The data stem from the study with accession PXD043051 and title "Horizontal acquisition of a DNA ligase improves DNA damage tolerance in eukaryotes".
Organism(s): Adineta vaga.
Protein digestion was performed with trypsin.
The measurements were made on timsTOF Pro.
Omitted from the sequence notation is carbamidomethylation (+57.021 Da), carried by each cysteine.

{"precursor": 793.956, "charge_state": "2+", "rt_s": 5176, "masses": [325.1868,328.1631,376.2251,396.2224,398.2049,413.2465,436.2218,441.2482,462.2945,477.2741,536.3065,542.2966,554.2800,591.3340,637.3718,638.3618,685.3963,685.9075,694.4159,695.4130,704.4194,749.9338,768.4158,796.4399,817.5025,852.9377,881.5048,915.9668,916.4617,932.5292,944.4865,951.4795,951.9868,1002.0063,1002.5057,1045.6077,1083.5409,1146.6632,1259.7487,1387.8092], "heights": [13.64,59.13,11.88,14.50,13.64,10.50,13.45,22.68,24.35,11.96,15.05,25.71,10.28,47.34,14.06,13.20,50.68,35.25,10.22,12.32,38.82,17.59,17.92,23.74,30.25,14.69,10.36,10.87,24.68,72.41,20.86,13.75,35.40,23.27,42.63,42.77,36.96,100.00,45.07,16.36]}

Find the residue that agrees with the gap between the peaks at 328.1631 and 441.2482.
Gap of 113.0851 observed, consistent with residue mass 113.0841 for leucine or isoleucine (L/I).

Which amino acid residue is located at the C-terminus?
That is lysine (K).

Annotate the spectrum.
y_4+ = 462.2945; y_5+ +E = 591.3340; y_6+ +L = 704.4194; y_7+ +L = 817.5025; y_8+ +D = 932.5292; y_9+ +I = 1045.6077; y_10+ +T = 1146.6632; y_11+ +L = 1259.7487; y_12+ +Q = 1387.8092; y_12++ = 694.4159; b_3+ +AQQ = 328.1631; b_4+ +L = 441.2482; b_5+ +T = 542.2966; y_12-H2O++ = 685.3963; y_13-NH3++ = 749.9338; b_6-H2O+ = 637.3718; b_6-NH3+ = 638.3618

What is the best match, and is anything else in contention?
#1 AQQLTIDLLETLTK	high
Likely co-fragmented peptide: IVYTAGAFDLFHVGHVDFLEK/3 at m/z 793.41, with b_3+ = 376.2251; b_4+ = 477.2741; y_4+ = 536.3065; y_8+ = 944.4865